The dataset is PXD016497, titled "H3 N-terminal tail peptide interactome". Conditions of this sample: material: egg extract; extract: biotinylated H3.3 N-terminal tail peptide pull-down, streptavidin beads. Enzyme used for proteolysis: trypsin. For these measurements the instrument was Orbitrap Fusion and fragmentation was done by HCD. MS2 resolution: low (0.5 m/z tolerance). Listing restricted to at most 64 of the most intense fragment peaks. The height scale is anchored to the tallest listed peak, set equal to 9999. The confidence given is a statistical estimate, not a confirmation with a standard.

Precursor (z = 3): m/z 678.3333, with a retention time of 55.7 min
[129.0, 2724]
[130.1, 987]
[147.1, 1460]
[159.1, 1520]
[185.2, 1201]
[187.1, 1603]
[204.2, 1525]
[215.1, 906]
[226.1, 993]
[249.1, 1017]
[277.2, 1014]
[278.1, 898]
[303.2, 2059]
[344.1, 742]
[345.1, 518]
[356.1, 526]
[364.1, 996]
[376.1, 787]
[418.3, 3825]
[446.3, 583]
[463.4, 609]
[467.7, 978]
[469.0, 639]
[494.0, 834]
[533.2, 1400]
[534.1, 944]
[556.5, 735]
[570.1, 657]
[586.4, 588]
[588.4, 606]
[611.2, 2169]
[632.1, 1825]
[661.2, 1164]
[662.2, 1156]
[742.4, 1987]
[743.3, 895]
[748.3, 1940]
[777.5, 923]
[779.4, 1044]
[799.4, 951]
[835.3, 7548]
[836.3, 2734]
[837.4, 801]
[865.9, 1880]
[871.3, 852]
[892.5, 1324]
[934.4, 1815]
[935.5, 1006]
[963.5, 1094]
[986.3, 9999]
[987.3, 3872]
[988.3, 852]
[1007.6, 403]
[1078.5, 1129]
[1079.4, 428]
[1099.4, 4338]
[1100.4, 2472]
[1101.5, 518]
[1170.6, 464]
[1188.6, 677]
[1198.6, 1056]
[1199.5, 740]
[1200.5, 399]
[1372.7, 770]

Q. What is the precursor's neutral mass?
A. 2031.978 Da, from (m/z − 1.00728) × 3.

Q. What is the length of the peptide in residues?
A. The peptide has 18 residues.

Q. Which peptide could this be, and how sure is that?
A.
1. (pyro)-QLRTEMEDLVSSKDDVGK	near certain

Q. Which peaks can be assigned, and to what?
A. 147.1: y1, 204.2: y2, 303.2: y3, 533.2: y5, 661.2: y6, 748.3: y7, 835.3: y8, 934.4: y9, 467.7: y9(2+), 611.2: b5, 742.4: b6, 871.3: b7, 986.3: b8, 1099.4: b9, 1198.6: b10, 1372.7: b12, 865.9: b15(2+), 129.0: y1-H2O, 187.1: y2-NH3, 364.1: b3-NH3, 799.4: b14-H2O(2+), 418.3: y8(2+) or y4, 743.3: b6 13C, 836.3: y8 13C, 935.5: y9 13C, 987.3: b8 13C, 1100.4: b9 13C, 1199.5: b10 13C

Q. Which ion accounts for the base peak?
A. Assignment for m/z 986.3: b8, i.e. the first 8 residues (QLRTEMED), charge 1+.